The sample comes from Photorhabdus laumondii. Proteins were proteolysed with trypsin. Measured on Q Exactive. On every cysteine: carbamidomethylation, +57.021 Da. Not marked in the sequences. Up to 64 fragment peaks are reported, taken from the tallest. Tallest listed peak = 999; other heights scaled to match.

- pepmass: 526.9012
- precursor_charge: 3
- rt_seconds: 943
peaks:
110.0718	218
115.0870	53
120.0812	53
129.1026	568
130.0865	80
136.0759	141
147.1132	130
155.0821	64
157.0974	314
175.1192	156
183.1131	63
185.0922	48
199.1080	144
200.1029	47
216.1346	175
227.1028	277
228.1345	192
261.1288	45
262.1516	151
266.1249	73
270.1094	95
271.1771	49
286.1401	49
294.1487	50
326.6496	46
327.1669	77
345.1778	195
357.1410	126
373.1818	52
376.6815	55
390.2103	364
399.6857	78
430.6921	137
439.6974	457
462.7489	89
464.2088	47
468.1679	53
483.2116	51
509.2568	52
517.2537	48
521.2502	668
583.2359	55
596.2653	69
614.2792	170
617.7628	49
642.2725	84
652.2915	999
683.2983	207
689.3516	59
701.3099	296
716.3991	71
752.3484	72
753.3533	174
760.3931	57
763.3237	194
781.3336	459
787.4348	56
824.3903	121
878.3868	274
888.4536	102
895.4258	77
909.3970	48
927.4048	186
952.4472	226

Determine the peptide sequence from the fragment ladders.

The precursor is at m/z 526.9012, its charge is 3+, and its neutral mass is 1577.682 Da.

y fragments, read from the C-terminus, starting with one water and one proton (19.018):
y1 175.1192: +156.1014 = R
y2 262.1516: +87.0324 = S
y3 390.2103: +128.0587 = Q
y4 521.2502: +131.0399 = M
y5 652.2915: +131.0413 = M
y6 781.3336: +129.0421 = E
y7 878.3868: +97.0532 = P
The gap from the last y ion to the whole peptide (MH+) is 700.30, which corresponds to a gap, not read here

b series read N-terminus first; origin at a proton (1.007):
b2 216.1346: +215.1273 = maybe K + S; order not shown
b3 345.1778: +129.0432 = E
b ion 614.2792: +269.1014 = a gap, not read here
b ion 701.3099: +87.0307 = S
b ion 927.4048: +226.0949 = maybe E + P; order not shown

Sequence with mass gaps: <gap 215.1273>E<gap 269.1014>SPEMMQSR.

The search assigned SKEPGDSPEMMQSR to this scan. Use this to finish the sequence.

The gap of 215.1273 is SK, calculated 215.127.
The gap of 269.1014 is PGD, calculated 269.101.
Peptide mass: 1577.681 Da (calculated).

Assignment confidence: confident
Fragment ions: 652.2915 [y(5)] | 521.2502 [y(4)] | 781.3336 [y(6)] | 439.6974 [y(7)++] | 390.2103 [y(3)] | 157.0974 [internal SP-CO] | 701.3099 [b(7)] | 227.1028 [internal EP] | 878.3868 [y(7)] | 683.2983 [b(7)-H2O] | 345.1778 [b(3)] | 763.3237 [y(6)-H2O] | 927.4048 [b(9)] | 216.1346 [b(2)] | 614.2792 [b(6)] | 175.1192 [y(1)] | 262.1516 [y(2)] | 199.1080 [b(2)-NH3] | 430.6921 [y(7)-H2O++] | 357.1410 [internal PGDS] | 270.1094 [internal PGD] | 399.6857 [b(8)++] | 327.1669 [b(3)-H2O] | 596.2653 [b(6)-H2O] | 155.0821 [internal PG] | 583.2359 [internal PGDSPE] | 373.1818 [y(3)-NH3] | 483.2116 [y(8)++] | 617.7628 [y(11)++] | 185.0922 [internal SP] | 909.3970 [b(9)-H2O] | 464.2088 [b(9)++] | 326.6496 [y(5)++] | 261.1288 [y(4)++]